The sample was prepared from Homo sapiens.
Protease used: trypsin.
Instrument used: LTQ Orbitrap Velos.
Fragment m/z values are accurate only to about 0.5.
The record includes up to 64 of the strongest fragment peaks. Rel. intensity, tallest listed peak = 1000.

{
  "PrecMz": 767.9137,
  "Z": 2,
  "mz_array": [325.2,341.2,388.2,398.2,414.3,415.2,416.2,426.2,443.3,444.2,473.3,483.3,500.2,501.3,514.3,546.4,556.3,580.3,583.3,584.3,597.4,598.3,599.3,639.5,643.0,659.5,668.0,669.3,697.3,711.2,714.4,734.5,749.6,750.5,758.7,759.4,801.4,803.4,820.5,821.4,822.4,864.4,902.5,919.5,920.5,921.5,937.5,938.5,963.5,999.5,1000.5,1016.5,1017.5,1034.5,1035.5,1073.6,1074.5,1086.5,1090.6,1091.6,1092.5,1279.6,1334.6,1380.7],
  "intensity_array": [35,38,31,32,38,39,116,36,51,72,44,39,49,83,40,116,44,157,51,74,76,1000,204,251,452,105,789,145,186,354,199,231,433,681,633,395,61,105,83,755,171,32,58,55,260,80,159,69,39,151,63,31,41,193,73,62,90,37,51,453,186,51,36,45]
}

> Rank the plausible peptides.
LSGWGNVSK(+8.01)PSGTTK(+8.01)
Reliability: 99%

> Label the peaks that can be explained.
598.3 -> y6 | 668.0 -> y13^2+ | 821.4 -> y8 | 758.7 -> p-H2O^2+ | 1091.6 -> y11 | 711.2 -> y14^2+ | 920.5 -> y9 | 639.5 -> y12^2+ | 734.5 -> y7 | 599.3 -> y6 isotope | 714.4 -> b7 | 1034.5 -> y10 or b10 | 1092.5 -> y11 isotope | 697.3 -> b7-NH3 | 822.4 -> y8 isotope | 937.5 -> b9 | 580.3 -> y6-H2O | 546.4 -> y11^2+ | 416.2 -> a4 | 803.4 -> y8-H2O | 1074.5 -> y11-NH3 | 501.3 -> y5 or b5 | 921.5 -> y9 isotope | 597.4 -> b6-H2O | 444.2 -> b4 | 938.5 -> b9 isotope | 1073.6 -> y11-H2O | 801.4 -> b8 | 902.5 -> y9-H2O | 919.5 -> b9-H2O | 1279.6 -> b13 | 1380.7 -> b14 | 473.3 -> a5 | 414.3 -> y4 | 1334.6 -> y13 | 426.2 -> b4-H2O

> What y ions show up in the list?
y4, y6, y7, y8, y9, y11, y12, y13 and y14.

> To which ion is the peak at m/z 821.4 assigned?
m/z 821.4, ion y8, the last 8 residues (SKPSGTTK), charge 1+.

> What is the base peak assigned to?
m/z 598.3 is labelled y6, which refers to the last 6 residues (PSGTTK), charge 1+.